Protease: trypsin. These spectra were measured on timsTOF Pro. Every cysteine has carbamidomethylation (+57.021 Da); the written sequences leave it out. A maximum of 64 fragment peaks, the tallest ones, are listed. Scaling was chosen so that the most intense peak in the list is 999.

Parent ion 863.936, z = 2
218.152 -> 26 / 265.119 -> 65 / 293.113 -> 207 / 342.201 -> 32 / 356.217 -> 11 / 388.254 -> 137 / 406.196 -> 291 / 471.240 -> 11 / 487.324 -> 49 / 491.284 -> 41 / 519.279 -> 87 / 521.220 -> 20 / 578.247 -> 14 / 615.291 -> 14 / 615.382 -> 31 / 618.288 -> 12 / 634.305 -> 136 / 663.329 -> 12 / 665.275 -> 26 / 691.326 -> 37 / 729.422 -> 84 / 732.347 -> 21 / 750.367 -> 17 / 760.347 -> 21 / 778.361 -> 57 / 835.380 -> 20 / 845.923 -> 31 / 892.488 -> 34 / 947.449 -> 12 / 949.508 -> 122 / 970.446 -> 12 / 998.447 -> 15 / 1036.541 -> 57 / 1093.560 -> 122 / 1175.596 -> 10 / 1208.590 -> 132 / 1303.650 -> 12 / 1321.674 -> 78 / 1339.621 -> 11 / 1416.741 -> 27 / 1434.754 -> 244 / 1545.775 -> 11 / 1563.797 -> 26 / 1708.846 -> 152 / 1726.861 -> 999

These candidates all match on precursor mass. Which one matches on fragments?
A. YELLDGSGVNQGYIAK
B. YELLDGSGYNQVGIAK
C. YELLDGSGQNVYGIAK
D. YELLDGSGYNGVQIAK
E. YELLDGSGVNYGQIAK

YELLDGSGYNQVGIAK, listed as B.

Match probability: 99%
Assignments:
1726.861,precursor
406.196,b3
1434.754,y14
293.113,b2
388.254,y4
634.305,b5
1208.590,y12
949.508,y9
1093.560,y11
519.279,b4
729.422,y7
1321.674,y13
265.119,a2
778.361,b7
1036.541,y10
487.324,y5
491.284,a4
691.326,b6
892.488,y8
342.201,internal LLD
615.382,y6
1416.741,y14-H2O
218.152,y2
1563.797,y15
760.347,b7-H2O
835.380,b8
750.367,a7
998.447,b9
663.329,a6
970.446,a9
1303.650,y13-H2O
1339.621,b12
1545.775,y15-H2O
356.217,internal ELL
471.240,internal ELLD